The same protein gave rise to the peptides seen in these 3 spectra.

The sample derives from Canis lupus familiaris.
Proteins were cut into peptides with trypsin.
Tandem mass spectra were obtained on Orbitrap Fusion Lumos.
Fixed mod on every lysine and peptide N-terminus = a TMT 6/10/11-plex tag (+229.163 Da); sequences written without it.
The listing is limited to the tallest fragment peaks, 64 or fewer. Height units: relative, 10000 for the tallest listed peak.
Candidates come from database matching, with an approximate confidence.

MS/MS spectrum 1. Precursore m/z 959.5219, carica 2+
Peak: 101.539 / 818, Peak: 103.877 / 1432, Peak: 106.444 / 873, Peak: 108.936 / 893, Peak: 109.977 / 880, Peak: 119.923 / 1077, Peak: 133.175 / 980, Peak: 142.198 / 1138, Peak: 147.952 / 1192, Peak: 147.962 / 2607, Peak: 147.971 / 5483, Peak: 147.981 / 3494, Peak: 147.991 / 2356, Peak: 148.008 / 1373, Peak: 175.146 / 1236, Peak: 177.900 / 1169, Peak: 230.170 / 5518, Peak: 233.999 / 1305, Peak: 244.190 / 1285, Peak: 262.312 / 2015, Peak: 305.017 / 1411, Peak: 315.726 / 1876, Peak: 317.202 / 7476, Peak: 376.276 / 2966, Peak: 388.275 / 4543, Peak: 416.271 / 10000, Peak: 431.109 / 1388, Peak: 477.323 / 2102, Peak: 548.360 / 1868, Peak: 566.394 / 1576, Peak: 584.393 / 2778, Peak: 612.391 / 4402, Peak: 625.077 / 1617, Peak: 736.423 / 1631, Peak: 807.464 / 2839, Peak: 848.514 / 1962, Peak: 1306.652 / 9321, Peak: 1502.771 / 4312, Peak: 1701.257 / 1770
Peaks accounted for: y1 +K (376.28); y2 +T (477.32); y3 +A (548.36); y5 +GM (736.42); y6 +A (807.46); y11 (1306.65); y13 +PV (1502.77); b1 +S (317.20); b2 +V (416.27); b4 +PV (612.39); a2 (388.28); a4 (584.39); cleaved tag (230.17)
Top hit: SVPVPGESEAGMATK
Estimated confidence: 99%
Other contenders: none

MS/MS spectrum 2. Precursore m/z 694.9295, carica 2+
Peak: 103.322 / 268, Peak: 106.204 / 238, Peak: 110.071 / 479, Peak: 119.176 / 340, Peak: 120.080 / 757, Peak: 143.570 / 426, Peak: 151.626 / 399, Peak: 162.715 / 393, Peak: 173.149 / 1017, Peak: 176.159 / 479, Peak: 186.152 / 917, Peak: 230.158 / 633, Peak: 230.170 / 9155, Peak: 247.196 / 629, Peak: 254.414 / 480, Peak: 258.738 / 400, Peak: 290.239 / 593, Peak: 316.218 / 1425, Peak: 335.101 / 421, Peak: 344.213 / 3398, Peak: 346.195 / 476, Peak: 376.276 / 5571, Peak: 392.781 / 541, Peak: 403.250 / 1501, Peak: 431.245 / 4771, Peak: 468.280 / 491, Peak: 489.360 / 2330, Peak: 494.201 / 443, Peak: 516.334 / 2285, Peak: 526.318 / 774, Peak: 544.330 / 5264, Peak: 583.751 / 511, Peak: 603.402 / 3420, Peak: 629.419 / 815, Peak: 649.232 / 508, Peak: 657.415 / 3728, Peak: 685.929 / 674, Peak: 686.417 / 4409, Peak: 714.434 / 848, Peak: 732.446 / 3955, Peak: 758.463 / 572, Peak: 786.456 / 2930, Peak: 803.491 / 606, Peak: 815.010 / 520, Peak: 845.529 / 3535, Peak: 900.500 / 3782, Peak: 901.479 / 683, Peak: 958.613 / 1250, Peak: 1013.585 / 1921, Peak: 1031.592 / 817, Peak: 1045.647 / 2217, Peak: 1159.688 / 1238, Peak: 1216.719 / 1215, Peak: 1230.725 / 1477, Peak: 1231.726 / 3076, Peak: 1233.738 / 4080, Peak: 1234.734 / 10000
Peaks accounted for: y1 +K (376.28); y2 +L (489.36); y3 +N (603.40); y4 +E (732.45); y5 +I (845.53); y6 +L (958.61); y7 +S (1045.65); b1 +N (344.21); b2 +S (431.25); b3 +L (544.33); b4 +I (657.42); b5 +E (786.46); b6 +N (900.50); b7 +L (1013.59); y4-18 (714.43); b3-18 (526.32); a1 (316.22); a2 (403.25); a3 (516.33); a4 (629.42); a5 (758.46); parent-18^2+ (685.93); parent-17^2+ (686.42); cleaved tag (230.17)
Top hit: NSLIENLK
Estimated confidence: 99%
Other contenders: none

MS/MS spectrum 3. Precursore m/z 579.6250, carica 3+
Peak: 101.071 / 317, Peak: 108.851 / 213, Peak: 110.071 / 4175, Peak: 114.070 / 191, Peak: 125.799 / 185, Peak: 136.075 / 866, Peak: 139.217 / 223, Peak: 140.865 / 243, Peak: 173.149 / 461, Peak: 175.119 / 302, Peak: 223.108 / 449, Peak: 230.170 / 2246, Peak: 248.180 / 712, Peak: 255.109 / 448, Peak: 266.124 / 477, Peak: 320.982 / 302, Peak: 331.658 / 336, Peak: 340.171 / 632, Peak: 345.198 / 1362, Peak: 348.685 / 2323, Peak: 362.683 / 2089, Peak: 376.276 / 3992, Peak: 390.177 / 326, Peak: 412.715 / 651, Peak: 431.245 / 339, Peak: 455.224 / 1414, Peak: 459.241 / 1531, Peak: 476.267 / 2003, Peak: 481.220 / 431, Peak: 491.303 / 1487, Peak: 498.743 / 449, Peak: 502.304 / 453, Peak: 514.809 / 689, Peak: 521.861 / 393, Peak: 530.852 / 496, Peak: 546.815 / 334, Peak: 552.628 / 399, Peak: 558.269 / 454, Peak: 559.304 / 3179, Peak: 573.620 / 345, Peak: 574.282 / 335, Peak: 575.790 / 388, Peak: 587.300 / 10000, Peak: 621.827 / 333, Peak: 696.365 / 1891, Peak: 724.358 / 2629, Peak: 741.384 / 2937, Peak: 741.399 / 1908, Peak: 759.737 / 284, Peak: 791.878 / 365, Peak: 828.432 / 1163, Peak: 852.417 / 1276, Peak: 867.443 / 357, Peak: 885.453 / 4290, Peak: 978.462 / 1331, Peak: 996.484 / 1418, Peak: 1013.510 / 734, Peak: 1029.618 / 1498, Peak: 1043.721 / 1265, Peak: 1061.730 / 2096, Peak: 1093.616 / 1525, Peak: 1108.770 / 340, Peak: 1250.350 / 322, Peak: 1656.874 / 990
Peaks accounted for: y1 +K (376.28); y2 +D (491.30); y4 +YS (741.40); y5 +S (828.43); y6 +G (885.45); y7 +Q (1013.51); y8^2+ +H (575.79); b1 +D (345.20); b2 +N (459.24); b3 +Q (587.30); b4 +H (724.36); b4^2+ (362.68); b5 +Q (852.42); b6^2+ +G (455.22); b7^2+ +S (498.74); y6-18 (867.44); b7-18 (978.46); a2 (431.25); a3 (559.30); a4 (696.37); parent-18^3+ (573.62); QH internal (266.12); imm(Q) (101.07); imm(H) (110.07); imm(Y) (136.08); cleaved tag (230.17)
Top hit: DNQHQGSYSDK
Estimated confidence: 99%
Other contenders: none

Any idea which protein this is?
General vesicular transport factor p115 (USO1, A0A8C0RKH7).

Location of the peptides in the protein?
DNQHQGSYSDK (722-732), NSLIENLK (768-775), SVPVPGESEAGMATK (840-854).

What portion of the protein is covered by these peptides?
Coverage 3% (34/974 residues).